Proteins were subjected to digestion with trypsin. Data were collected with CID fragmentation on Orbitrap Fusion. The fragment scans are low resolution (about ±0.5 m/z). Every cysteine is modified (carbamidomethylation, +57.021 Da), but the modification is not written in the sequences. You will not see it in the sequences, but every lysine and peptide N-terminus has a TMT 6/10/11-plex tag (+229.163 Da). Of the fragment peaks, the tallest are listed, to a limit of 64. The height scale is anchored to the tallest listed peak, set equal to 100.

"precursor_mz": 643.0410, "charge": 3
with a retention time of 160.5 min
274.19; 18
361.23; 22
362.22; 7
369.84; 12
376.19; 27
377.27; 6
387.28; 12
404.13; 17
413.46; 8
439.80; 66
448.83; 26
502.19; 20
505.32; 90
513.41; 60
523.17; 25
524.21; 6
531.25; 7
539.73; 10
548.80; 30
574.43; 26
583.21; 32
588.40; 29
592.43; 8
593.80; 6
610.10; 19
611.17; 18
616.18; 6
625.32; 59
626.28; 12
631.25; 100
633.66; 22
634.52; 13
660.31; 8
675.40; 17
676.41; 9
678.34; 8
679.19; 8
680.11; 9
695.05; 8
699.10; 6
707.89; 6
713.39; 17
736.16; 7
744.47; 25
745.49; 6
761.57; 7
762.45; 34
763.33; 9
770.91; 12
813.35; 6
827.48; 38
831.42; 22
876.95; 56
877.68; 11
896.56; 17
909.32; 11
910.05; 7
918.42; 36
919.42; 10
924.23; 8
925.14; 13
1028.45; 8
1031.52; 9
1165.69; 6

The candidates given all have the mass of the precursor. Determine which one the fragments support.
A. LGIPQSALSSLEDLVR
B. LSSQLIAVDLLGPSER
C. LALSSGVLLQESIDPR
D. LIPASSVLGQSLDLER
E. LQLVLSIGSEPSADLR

A, LGIPQSALSSLEDLVR. Matched fragment ions of the b and y series: 12 for A, 0 for B, 1 for C, 1 for D and 1 for E.

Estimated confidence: 0.99
Peaks accounted for:
* 631.25 = y(5)
* 505.32 = b(8)^2
* 513.41 = b(3)
* 876.95 = b(15)^2
* 827.48 = b(14)^2
* 918.42 = y(8)
* 583.21 = b(10)-H2O^2
* 548.80 = b(9)^2
* 744.47 = y(6)
* 831.42 = y(7)
* 502.19 = y(4)
* 274.19 = y(2)
* 896.56 = b(7)
* 713.39 = b(12)^2
* 770.91 = b(13)^2
* 387.28 = y(3)
* 539.73 = b(9)-H2O^2
* 919.42 = y(8) M+1
* 1031.52 = y(9)
* 707.89 = y(13)^2
* 813.35 = y(7)-H2O
* 1165.69 = b(10)-H2O
* 745.49 = y(6) M+1